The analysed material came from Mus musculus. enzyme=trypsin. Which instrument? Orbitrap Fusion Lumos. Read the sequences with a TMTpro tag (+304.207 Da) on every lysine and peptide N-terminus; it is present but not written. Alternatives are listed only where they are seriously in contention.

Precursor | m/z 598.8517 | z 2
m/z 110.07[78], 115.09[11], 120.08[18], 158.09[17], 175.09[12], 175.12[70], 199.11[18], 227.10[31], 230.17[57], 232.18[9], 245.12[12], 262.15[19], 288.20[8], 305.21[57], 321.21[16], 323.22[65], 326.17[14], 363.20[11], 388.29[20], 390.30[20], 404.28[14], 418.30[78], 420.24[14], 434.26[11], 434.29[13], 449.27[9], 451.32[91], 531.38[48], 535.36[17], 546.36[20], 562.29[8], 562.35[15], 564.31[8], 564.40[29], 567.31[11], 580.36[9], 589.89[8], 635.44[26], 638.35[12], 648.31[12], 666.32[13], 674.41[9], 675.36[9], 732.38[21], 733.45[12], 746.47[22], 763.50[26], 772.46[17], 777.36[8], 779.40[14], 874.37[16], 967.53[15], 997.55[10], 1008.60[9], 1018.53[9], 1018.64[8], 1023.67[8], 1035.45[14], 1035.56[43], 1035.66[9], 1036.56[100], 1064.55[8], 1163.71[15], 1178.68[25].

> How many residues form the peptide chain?
7 residues.

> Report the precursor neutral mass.
The m/z less the proton mass (1.00728), all multiplied by 2, is 1195.689 Da.

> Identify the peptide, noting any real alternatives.
#1 LLW(ox)TTSR [very likely]

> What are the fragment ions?
b1 = 418.30; y1 = 175.12; cleaved tag = 305.21; b2 = 531.38; a1 = 390.30; y2 = 262.15; y1-17 = 158.09; y6 = 779.40; y5 = 666.32; b3 = 733.45; y2-17 = 245.12; y5-18 = 648.31; y3 = 363.20

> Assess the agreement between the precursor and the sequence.
The m/z should be 598.8516 in theory, so the error is +0.2 ppm.

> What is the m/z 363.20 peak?
At m/z 363.20: y3, corresponding to the last 3 residues (TSR), charge 1+.